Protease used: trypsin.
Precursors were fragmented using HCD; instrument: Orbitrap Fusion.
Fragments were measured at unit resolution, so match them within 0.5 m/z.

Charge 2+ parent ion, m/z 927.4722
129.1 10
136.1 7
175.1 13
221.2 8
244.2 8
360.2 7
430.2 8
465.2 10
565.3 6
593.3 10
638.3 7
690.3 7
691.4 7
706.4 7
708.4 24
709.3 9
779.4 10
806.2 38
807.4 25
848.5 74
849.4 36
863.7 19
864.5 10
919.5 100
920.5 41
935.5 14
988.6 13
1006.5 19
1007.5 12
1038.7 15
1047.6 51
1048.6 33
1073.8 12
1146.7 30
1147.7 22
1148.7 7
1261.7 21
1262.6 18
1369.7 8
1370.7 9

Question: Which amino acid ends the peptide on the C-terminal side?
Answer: Arginine, i.e. R.

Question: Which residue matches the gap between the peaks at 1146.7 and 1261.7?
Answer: A residue mass of 115.0, that of aspartate (D), matches the observed gap of 115.0.

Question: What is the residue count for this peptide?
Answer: 15 residues.

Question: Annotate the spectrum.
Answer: 136.1 is imm Y | 175.1 is y1 | 244.2 is b2 | 430.2 is b3 | 565.3 is a4 | 593.3 is b4 | 690.3 is b5-H2O | 708.4 is b5 | 709.3 is b5 13C | 779.4 is a6 | 806.2 is y13++ | 807.4 is b6 | 848.5 is y7 | 849.4 is y7 13C | 863.7 is y14++ | 919.5 is y8 | 920.5 is y8 13C | 935.5 is b7 | 988.6 is b8-H2O | 1006.5 is b8 | 1007.5 is b8 13C | 1047.6 is y9 | 1048.6 is y9 13C | 1146.7 is y10 | 1147.7 is y10 13C | 1261.7 is y11 | 1262.6 is y11 13C

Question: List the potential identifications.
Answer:
  KDWYDVKAPAMFNIR (firm)